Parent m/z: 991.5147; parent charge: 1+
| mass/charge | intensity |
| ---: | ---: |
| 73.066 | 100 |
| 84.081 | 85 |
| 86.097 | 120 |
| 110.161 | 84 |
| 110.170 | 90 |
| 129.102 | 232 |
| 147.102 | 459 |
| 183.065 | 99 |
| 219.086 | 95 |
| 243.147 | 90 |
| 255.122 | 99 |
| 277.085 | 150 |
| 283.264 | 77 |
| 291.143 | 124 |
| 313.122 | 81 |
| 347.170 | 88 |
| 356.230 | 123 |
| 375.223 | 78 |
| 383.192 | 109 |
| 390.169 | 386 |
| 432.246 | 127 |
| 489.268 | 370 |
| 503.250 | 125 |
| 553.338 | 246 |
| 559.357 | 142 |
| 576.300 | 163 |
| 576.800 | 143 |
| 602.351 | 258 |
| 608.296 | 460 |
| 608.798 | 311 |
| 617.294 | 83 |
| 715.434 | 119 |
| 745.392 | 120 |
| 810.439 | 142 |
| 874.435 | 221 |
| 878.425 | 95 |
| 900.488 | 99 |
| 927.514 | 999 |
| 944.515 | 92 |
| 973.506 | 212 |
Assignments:
ion	m/z
imm(K-NH3)	84.081
imm(L/I)	86.097
int GGK	243.147
b2	277.085
int IGGK	356.230
y3	375.223
b3	390.169
y4	432.246
y5	489.268
b4	503.250
y6	602.351
b6	617.294
y7	715.434
b7	745.392
b8-CH4SO	810.439
b8	874.435
prec-CH4SO	927.514
prec-H2O	973.506
Sequence: M(+15.99)EIIGGKEV
Match probability: 99%
Mods: oxidation on M1
Chemical formula: C42H74N10O15S
Theoretical neutral mass: 990.5056 Da
Matched intensity: 52%
Bond coverage: 7 of 8
Protein match: Granzyme K (GZMK, P49863)
Position in protein: 25-33
Species: Homo sapiens
Measured neutral mass: 990.507 Da
Residues whose order the peaks leave open: M1-E2

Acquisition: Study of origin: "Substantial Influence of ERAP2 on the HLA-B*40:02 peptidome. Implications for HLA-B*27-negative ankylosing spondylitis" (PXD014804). The sample material stems from Homo sapiens. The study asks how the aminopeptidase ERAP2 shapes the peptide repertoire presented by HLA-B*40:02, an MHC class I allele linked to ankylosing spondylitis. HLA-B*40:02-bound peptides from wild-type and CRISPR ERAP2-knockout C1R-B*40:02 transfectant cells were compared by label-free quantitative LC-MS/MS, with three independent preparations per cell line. Conditions of this sample: strain: HMy2.C1R transfected with HLA-B*40:02; material: B lymphoblastoid cells; extract: HLA class I-bound peptides (W6/32 immunoaffinity, acid elution). The samples were not digested with a protease. MS/MS on Q Exactive, fragmentation by HCD.